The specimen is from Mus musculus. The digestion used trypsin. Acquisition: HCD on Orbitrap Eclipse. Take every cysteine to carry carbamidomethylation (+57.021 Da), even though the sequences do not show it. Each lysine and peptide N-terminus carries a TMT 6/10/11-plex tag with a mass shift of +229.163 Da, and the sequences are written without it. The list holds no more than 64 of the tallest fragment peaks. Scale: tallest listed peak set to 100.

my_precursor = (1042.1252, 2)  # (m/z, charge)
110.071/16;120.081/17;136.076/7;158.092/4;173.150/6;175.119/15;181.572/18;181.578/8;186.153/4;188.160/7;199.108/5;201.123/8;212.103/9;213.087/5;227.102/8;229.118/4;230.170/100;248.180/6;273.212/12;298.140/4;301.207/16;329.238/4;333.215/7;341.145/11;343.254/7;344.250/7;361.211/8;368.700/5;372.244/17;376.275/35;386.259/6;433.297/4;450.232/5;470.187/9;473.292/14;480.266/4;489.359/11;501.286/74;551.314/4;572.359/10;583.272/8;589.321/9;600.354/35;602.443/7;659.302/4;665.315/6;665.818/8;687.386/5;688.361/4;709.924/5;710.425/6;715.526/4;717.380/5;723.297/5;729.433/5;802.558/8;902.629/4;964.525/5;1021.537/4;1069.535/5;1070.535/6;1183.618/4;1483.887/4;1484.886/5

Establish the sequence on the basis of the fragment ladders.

The precursor appears at m/z 1042.1252 with charge 2+; its neutral mass is 2082.236 Da.

Reading the y ions from the C-terminus, with water plus a proton (19.018) as the start:
y1 376.275: +357.257 = K(+229.16)
y2 489.359: +113.084 = L/I
y3 602.443: +113.084 = L/I
y4 715.526: +113.083 = L/I
y5 802.558: +87.032 = S
y ion 1483.887: +681.329 = an open gap
Subtract the last y ion from the whole peptide (MH+): 599.36 = an open gap

Series: b; read from: N-terminus; start: a proton (1.007):
b1 301.207: +300.200 = A with the terminal +229.16
b2 372.244: +71.037 = A
b3 501.286: +129.042 = E
b4 600.354: +99.068 = V
b ion 1069.535: +469.181 = an open gap

Given the precursor mass, the b ion at 1069.535 and the y ion at 802.558 break bonds that are 212.16 apart: a gap that could be L/I + V

Partial sequence: AAEV[469.181 Da][212.16 Da]SLLLK. I and L are not distinguished.

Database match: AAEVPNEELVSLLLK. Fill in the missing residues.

Gap 469.181 -> PNEE (469.181)
Gap 212.16 -> LV (212.152)
The peptide's calculated mass is 2082.234 Da.

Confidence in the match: confident
Fragment annotation: y1 376.28, y2 489.36, y3 602.44, y4 715.53, y5 802.56, y11 1483.89, b1 301.21, b2 372.24, b3 501.29, b4 600.35, b8 1069.54, a1 273.21, a2 344.25, a3 473.29, a4 572.36, int PNE 341.15, int PNEE 470.19, int PNEEL 583.27, intact tag 230.17, b8 iso1 1070.54, y11 iso1 1484.89